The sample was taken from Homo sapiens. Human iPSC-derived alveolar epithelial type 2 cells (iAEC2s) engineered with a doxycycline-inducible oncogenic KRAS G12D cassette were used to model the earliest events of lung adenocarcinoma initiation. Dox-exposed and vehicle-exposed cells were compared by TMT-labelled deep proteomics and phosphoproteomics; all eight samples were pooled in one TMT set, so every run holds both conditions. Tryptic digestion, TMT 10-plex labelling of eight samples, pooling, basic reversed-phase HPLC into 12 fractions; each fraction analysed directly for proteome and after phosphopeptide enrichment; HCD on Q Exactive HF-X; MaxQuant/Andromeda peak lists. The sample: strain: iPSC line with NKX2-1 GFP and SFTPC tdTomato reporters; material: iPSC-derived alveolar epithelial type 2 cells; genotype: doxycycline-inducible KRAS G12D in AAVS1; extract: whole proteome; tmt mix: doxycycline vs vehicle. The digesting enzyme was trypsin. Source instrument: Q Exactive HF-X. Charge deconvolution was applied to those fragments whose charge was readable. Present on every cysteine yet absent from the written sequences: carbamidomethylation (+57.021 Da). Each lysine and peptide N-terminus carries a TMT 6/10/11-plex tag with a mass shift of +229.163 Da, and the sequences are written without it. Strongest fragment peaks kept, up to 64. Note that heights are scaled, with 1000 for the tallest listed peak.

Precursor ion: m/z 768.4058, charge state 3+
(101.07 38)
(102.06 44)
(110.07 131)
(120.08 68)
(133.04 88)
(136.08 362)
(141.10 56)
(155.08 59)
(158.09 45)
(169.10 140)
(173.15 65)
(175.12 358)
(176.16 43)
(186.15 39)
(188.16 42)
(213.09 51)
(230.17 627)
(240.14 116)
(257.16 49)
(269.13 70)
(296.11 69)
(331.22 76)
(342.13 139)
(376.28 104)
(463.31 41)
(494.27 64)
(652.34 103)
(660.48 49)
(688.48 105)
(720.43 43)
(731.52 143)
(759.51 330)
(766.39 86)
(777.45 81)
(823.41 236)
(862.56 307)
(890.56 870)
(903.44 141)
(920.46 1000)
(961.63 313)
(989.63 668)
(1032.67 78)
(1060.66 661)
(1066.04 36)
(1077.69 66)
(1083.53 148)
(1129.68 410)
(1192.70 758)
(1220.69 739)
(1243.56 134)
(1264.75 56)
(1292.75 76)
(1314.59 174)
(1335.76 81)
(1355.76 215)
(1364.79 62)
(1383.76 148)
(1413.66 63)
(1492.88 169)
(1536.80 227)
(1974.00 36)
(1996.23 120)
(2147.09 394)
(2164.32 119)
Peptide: TKAMVACYPGNGTGYVR (firm, 99%)
Molecular formula: C95[13C]8H165N25[15N]2O28S2 | Share of listed intensity explained: 75% | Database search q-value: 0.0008 | Precursor neutral mass: 2302.196 Da
Matched peaks:
- y1 +R, 175.12
- y4 +GYV, 494.27
- y6 +GT, 652.34
- y7 +N, 766.39
- y8 +G, 823.41
- y9 +P, 920.46
- y10 +Y, 1083.53
- y11 +C, 1243.56
- y12 +A, 1314.59
- y13 +V, 1413.66
- b1 +T, 331.22
- b2 +K, 688.48
- b3 +A, 759.51
- b4 +M, 890.56
- b5 +V, 989.63
- b6 +A, 1060.66
- b7 +C, 1220.69
- b8 +Y, 1383.76
- y1-NH3, 158.09
- y2-NH3, 257.16
- y9-NH3, 903.44
- a2, 660.48
- a3, 731.52
- a4, 862.56
- a5, 961.63
- a6, 1032.67
- a7, 1192.70
- a8, 1355.76
- int PG, 155.08
- int PGN, 269.13
- C(cam) immonium, 133.04
- Y immonium, 136.08
- tag ion, 230.17